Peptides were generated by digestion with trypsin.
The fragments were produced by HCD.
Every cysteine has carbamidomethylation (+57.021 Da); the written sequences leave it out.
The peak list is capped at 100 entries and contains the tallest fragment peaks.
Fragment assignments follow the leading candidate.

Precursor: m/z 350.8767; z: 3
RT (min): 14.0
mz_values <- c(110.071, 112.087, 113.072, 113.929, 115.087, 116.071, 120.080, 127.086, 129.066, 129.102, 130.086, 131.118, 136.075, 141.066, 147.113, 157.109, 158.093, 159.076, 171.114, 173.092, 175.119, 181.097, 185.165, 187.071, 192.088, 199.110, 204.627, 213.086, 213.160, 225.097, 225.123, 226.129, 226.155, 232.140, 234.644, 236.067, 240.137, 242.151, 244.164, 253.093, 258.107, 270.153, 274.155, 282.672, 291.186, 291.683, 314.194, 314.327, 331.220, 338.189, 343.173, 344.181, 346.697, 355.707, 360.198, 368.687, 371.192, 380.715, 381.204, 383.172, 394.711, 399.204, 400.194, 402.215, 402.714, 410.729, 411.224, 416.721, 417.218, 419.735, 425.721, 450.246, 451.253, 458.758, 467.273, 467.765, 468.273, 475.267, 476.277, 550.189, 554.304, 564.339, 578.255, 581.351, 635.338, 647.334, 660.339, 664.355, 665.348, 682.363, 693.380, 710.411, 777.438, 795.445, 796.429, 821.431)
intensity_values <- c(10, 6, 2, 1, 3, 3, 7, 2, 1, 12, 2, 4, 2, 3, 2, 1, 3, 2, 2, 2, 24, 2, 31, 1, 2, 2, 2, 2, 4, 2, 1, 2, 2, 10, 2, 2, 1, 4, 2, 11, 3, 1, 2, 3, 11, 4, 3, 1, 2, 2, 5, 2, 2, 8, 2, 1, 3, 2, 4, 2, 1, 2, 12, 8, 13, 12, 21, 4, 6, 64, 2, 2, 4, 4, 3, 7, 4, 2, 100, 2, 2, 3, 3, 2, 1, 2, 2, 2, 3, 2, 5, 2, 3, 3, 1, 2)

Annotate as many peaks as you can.
175.12 -> y1+ | 331.22 -> y2+ | 234.64 -> y3++ | 291.19 -> y4++ | 710.41 -> y5+ | 355.71 -> y5++ | 419.74 -> y6++ | 476.28 -> y7++ | 213.16 -> b2+ | 157.11 -> y1-H2O+ | 158.09 -> y1-NH3+ | 314.19 -> y2-NH3+ | 451.25 -> y3-NH3+ | 226.13 -> y3-NH3++ | 564.34 -> y4-NH3+ | 282.67 -> y4-NH3++ | 693.38 -> y5-NH3+ | 821.43 -> y6-NH3+ | 410.73 -> y6-H2O++ | 411.22 -> y6-NH3++ | 467.27 -> y7-H2O++ | 467.77 -> y7-NH3++ | 185.17 -> a2+ | 242.15 -> int. LQ | 258.11 -> int. QE | 371.19 -> int. LQE | 110.07 -> H immonium | 112.09 -> R-NH3 immonium

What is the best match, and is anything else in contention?
VLQEIHRR (0.99)

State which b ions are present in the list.
b2.

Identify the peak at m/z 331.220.
The peak at m/z 331.220 comes from y2+, that is, the last 2 residues (RR), charge 1+.

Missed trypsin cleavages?
1 skipped, after R7.